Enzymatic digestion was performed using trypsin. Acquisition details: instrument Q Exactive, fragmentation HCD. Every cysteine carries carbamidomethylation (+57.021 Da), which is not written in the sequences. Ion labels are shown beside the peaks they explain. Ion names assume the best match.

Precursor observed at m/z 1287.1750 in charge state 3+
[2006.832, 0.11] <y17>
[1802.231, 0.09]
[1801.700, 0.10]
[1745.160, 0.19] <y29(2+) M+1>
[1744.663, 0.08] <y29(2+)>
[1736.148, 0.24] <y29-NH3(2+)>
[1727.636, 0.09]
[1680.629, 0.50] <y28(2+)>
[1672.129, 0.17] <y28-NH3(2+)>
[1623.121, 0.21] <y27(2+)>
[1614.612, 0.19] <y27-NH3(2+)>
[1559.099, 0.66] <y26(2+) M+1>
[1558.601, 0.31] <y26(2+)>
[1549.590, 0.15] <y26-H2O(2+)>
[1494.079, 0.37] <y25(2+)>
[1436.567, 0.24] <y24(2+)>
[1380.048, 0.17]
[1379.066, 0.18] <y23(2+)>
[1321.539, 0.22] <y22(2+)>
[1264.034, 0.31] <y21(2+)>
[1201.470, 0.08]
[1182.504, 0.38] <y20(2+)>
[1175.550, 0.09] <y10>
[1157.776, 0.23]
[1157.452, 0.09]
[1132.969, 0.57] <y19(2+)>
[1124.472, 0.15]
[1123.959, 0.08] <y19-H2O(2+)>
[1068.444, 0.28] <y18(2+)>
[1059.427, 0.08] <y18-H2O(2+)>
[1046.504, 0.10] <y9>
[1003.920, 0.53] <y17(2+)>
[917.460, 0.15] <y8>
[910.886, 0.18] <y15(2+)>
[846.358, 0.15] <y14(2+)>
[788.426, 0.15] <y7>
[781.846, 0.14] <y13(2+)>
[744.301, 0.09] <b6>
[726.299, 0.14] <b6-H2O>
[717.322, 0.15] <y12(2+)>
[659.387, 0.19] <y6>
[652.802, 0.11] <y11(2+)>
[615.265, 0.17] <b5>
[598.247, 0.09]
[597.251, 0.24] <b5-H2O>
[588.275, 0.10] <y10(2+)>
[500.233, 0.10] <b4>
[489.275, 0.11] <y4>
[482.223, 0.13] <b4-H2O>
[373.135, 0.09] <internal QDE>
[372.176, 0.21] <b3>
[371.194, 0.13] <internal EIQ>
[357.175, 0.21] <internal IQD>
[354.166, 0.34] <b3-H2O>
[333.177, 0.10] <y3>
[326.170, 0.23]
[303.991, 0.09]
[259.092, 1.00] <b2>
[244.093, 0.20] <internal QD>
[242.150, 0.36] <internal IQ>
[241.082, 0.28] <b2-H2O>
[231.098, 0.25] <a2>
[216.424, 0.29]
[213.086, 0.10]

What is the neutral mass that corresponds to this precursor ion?
It comes to 3858.503 Da, via (m/z − 1.00728) × 3.

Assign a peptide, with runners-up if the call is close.
EEIQDEEDDDDYVEEGEEEEEEEEEEGLRGEK (prob. 0.99)